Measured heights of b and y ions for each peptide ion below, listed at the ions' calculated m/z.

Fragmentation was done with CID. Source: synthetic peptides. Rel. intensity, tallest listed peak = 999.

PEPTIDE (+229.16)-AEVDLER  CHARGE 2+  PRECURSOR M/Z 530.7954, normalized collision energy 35
175.119 / 160 <y1>;
301.207 / 30 <b1>;
304.162 / 10 <y2>;
417.246 / 839 <y3>;
430.250 / 140 <b2>;
631.341 / 90 <y5>;
644.345 / 999 <b4>;
757.429 / 110 <b5>;
760.384 / 30 <y6>;
886.472 / 290 <b6>

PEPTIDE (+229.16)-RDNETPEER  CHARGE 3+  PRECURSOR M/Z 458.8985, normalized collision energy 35
175.119 / 190 <y1>;
193.639 / 30 <b1^2>;
251.153 / 150 <b2^2>;
265.632 / 40 <y4^2>;
304.162 / 699 <y2>;
308.174 / 50 <b3^2>;
372.696 / 190 <b4^2>;
380.677 / 50 <y6^2>;
386.271 / 140 <b1>;
423.219 / 709 <b5^2>;
433.204 / 110 <y3>;
437.699 / 350 <y7^2>;
471.746 / 50 <b6^2>;
501.298 / 70 <b2>;
530.257 / 180 <y4>;
536.267 / 999 <b7^2>;
600.788 / 539 <b8^2>;
615.341 / 50 <b3>;
631.305 / 100 <y5>;
744.384 / 20 <b4>;
760.347 / 20 <y6>;
874.390 / 30 <y7>

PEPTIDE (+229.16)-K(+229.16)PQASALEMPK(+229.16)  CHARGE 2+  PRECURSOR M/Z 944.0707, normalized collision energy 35
376.276 / 320 <y1>;
473.328 / 749 <y2>;
485.808 / 30 <b5^2>;
502.786 / 10 <y7^2>;
521.326 / 40 <b6^2>;
577.869 / 40 <b7^2>;
587.428 / 859 <b1>;
602.334 / 20 <y9^2>;
604.369 / 240 <y3>;
642.390 / 220 <b8^2>;
650.860 / 10 <y10^2>;
684.481 / 20 <b2>;
707.910 / 50 <b9^2>;
733.412 / 120 <y4>;
756.436 / 50 <b10^2>;
812.539 / 90 <b3>;
846.496 / 90 <y5>;
883.577 / 90 <b4>;
917.533 / 90 <y6>;
970.609 / 60 <b5>;
1004.565 / 110 <y7>;
1041.646 / 100 <b6>;
1075.602 / 60 <y8>;
1154.730 / 140 <b7>;
1203.661 / 10 <y9>;
1283.772 / 529 <b8>;
1300.713 / 999 <y10>;
1414.813 / 539 <b9>;
1511.866 / 10 <b10>

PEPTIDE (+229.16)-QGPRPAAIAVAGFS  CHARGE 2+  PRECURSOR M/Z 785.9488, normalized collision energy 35
253.118 / 10 <y2>;
358.229 / 30 <b1>;
381.177 / 10 <y4>;
415.250 / 20 <b2>;
454.269 / 30 <b7^2>;
510.811 / 90 <b8^2>;
546.330 / 569 <b9^2>;
595.864 / 719 <b10^2>;
631.383 / 749 <b11^2>;
659.893 / 999 <b12^2>;
668.404 / 40 <b4>;
733.427 / 689 <b13^2>;
735.404 / 10 <y8>;
836.494 / 20 <b6>;
907.531 / 40 <b7>;
1020.615 / 90 <b8>;
1091.652 / 160 <b9>;
1156.647 / 20 <y12>;
1190.721 / 150 <b10>;
1213.669 / 70 <y13>;
1261.758 / 60 <b11>;
1318.779 / 100 <b12>

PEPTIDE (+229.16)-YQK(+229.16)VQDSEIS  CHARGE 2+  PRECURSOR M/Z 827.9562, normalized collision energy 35
393.234 / 20 <b1>;
521.292 / 20 <b2>;
553.342 / 100 <b5^2>;
610.856 / 999 <b6^2>;
654.372 / 110 <b7^2>;
678.294 / 10 <y6>;
718.893 / 859 <b8^2>;
775.435 / 769 <b9^2>;
777.362 / 20 <y7>;
878.550 / 30 <b3>;
977.618 / 30 <b4>;
1105.677 / 20 <b5>;
1134.620 / 20 <y8>;
1220.704 / 10 <b6>;
1262.679 / 30 <y9>

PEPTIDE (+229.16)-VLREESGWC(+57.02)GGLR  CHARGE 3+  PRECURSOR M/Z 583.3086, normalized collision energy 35
175.119 / 74 <y1>;
299.716 / 74 <b3^2>;
329.239 / 74 <b1>;
345.224 / 37 <y3>;
364.237 / 37 <b4^2>;
402.246 / 148 <y4>;
428.758 / 148 <b5^2>;
442.323 / 74 <b2>;
472.274 / 111 <b6^2>;
500.785 / 74 <b7^2>;
511.230 / 37 <y9^2>;
562.277 / 999 <y5>;
575.751 / 37 <y10^2>;
593.825 / 74 <b8^2>;
673.840 / 74 <b9^2>;
702.351 / 111 <b10^2>;
710.344 / 148 <y12^2>;
730.861 / 296 <b11^2>;
748.356 / 74 <y6>;
787.403 / 333 <b12^2>;
805.377 / 111 <y7>;
892.409 / 148 <y8>

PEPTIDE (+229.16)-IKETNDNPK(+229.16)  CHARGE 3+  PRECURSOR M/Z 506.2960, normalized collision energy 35
237.168 / 200 <y2^2>;
294.189 / 60 <y3^2>;
300.700 / 10 <b3^2>;
351.703 / 50 <y4^2>;
376.276 / 150 <y1>;
408.724 / 90 <y5^2>;
459.248 / 90 <y6^2>;
465.758 / 290 <b6^2>;
471.349 / 70 <b2>;
473.328 / 999 <y2>;
522.780 / 150 <b7^2>;
523.769 / 190 <y7^2>;
571.306 / 20 <b8^2>;
587.371 / 110 <y3>;
600.392 / 50 <b3>;
701.440 / 60 <b4>;
702.398 / 80 <y4>;
815.482 / 30 <b5>;
816.441 / 40 <y5>;
930.509 / 30 <b6>;
1044.552 / 20 <b7>

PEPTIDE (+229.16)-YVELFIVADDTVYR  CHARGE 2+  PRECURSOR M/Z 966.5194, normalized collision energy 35
338.182 / 36 <y2>;
393.234 / 345 <b1>;
437.251 / 18 <y3>;
492.302 / 272 <b2>;
538.298 / 836 <y4>;
621.345 / 781 <b3>;
653.325 / 799 <y5>;
734.429 / 745 <b4>;
768.352 / 182 <y6>;
770.406 / 18 <y13^2>;
839.389 / 363 <y7>;
881.497 / 999 <b5>;
938.458 / 618 <y8>;
994.581 / 708 <b6>;
1051.542 / 490 <y9>;
1093.650 / 490 <b7>;
1164.687 / 182 <b8>;
1198.610 / 618 <y10>;
1279.714 / 454 <b9>;
1311.694 / 436 <y11>;
1394.740 / 436 <b10>;
1440.737 / 381 <y12>;
1495.788 / 18 <b11>;
1539.805 / 345 <y13>;
1594.857 / 18 <b12>;
1757.920 / 73 <b13>

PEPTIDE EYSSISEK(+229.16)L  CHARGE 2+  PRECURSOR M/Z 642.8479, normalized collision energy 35
293.113 / 40 <b2>;
353.221 / 10 <y4^2>;
380.145 / 40 <b3>;
453.279 / 20 <y6^2>;
467.177 / 20 <b4>;
489.360 / 280 <y2>;
496.795 / 210 <y7^2>;
577.301 / 789 <b8^2>;
578.327 / 629 <y8^2>;
580.261 / 180 <b5>;
618.402 / 210 <y3>;
667.293 / 20 <b6>;
705.434 / 999 <y4>;
796.336 / 70 <b7>;
818.518 / 100 <y5>;
905.551 / 80 <y6>;
992.583 / 100 <y7>

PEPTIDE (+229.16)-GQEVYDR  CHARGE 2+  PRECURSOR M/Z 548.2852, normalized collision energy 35
175.119 / 280 <y1>;
276.642 / 20 <y4^2>;
287.192 / 50 <b1>;
290.146 / 20 <y2>;
415.250 / 130 <b2>;
453.209 / 30 <y3>;
544.293 / 60 <b3>;
552.278 / 20 <y4>;
643.361 / 340 <b4>;
681.320 / 30 <y5>;
806.425 / 180 <b5>;
809.379 / 30 <y6>;
921.452 / 999 <b6>

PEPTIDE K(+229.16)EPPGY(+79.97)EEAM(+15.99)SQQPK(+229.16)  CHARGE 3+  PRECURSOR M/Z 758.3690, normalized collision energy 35
292.684 / 10 <b3^2>;
341.210 / 60 <b4^2>;
365.226 / 20 <y4^2>;
376.276 / 100 <y1>;
408.742 / 10 <y5^2>;
473.328 / 599 <y2>;
482.260 / 20 <y6^2>;
487.308 / 140 <b2>;
491.236 / 30 <b6^2>;
517.779 / 30 <y7^2>;
555.757 / 40 <b7^2>;
582.300 / 20 <y8^2>;
584.361 / 80 <b3>;
601.387 / 140 <y3>;
620.278 / 70 <b8^2>;
646.821 / 40 <y9^2>;
655.797 / 60 <b9^2>;
681.413 / 40 <b4>;
729.446 / 320 <y4>;
738.435 / 110 <b5>;
768.336 / 10 <y10^2>;
772.831 / 30 <b11^2>;
816.478 / 80 <y5>;
836.860 / 230 <b12^2>;
845.373 / 30 <y12^2>;
893.900 / 100 <y13^2>;
900.889 / 999 <b13^2>;
949.416 / 20 <b14^2>;
958.421 / 10 <y14^2>;
963.513 / 20 <y6>;
981.464 / 10 <b6>;
1034.550 / 10 <y7>;
1110.507 / 10 <b7>;
1239.550 / 10 <b8>;
1310.587 / 20 <b9>;
1457.622 / 10 <b10>

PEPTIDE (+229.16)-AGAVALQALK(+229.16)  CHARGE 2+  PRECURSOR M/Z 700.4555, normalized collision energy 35
301.207 / 210 <b1>;
358.229 / 280 <b2>;
376.276 / 729 <y1>;
401.273 / 260 <y5^2>;
429.266 / 819 <b3>;
489.360 / 529 <y2>;
528.334 / 909 <b4>;
560.397 / 639 <y3>;
599.371 / 999 <b5>;
688.456 / 410 <y4>;
712.456 / 500 <b6>;
801.540 / 639 <y5>;
840.514 / 619 <b7>;
872.577 / 979 <y6>;
911.551 / 559 <b8>;
971.645 / 390 <y7>;
1024.635 / 410 <b9>;
1042.682 / 170 <y8>;
1099.704 / 350 <y9>